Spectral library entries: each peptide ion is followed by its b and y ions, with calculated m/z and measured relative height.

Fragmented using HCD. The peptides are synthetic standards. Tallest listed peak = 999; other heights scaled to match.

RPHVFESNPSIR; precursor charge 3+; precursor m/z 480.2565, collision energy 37
175.119 433 y1
196.114 123 b3++
236.648 172 y4++
245.648 139 b4++
254.161 312 b2
288.203 87 y2
319.182 74 b5++
375.235 239 y3
383.703 70 b6++
391.220 727 b3
427.219 31 b7++
472.288 999 y4
490.288 491 b4
586.331 166 y5
637.357 119 b5
673.363 311 y6
766.399 115 b6
802.405 207 y7
853.432 73 b7
949.474 158 y8
967.474 44 b8
1048.542 32 y9

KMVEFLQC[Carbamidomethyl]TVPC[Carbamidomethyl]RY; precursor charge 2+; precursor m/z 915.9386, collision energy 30
182.081 60 y1
260.143 75 b2
338.182 36 y2
359.211 125 b3
488.254 102 b4
498.213 33 y3
595.266 999 y4
635.322 113 b5
694.334 143 y5
748.406 122 b6
795.382 146 y6
825.402 71 b13++
876.465 47 b7
955.412 319 y7
1083.471 343 y8
1137.543 40 b9
1196.555 229 y9
1236.612 125 b10
1343.624 202 y10
1472.666 127 y11
1571.734 48 y12

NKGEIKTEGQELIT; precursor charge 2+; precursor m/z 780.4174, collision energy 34
120.066 75 y1
233.150 420 y2
243.145 608 b2
300.167 200 b3
429.209 680 b4
450.743 26 b8++
479.254 82 b9++
542.293 841 b5
543.283 324 b10++
607.804 999 b11++
664.346 709 b12++
670.388 265 b6
720.888 62 b13++
771.436 149 b7
900.479 254 b8
957.500 94 b9
1018.542 65 y9
1085.559 494 b10
1131.626 28 y10
1214.601 384 b11
1317.690 79 y12
1327.685 344 b12

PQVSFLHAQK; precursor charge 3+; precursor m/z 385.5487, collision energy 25
147.113 340 y1
226.119 919 b2
242.137 552 y4++
275.171 153 y2
298.679 127 y5++
325.187 342 b3
346.208 672 y3
372.214 207 y6++
405.219 393 b7++
412.219 246 b4
415.730 526 y7++
440.737 180 b8++
465.264 842 y8++
483.267 999 y4
504.767 165 b9++
529.293 194 y9++
559.287 311 b5
596.352 344 y5
672.372 196 b6
743.420 256 y6
809.430 11 b7
830.452 677 y7
880.468 23 b8
929.520 45 y8

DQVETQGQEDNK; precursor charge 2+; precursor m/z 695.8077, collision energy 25
244.093 999 b2
261.156 105 y2
343.161 251 b3
376.183 89 y3
472.204 92 b4
505.225 170 y4
574.265 210 y10++
690.305 477 y6
818.364 197 y7
886.390 112 b8
919.412 642 y8
1048.454 813 y9
1147.523 557 y10

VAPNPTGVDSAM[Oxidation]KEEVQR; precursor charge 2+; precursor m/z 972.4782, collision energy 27
175.119 32 y1
382.208 12 b4
531.289 14 y4
660.331 19 y5
682.827 12 y12++
736.399 16 b8
781.878 263 y14++
788.426 11 y6
838.899 30 y15++
851.426 20 b9
887.425 999 y16++
922.944 91 y17++
1093.531 39 y9
1208.558 58 y10
1307.626 16 y11
1364.647 33 y12
1562.748 53 y14
1773.844 12 y16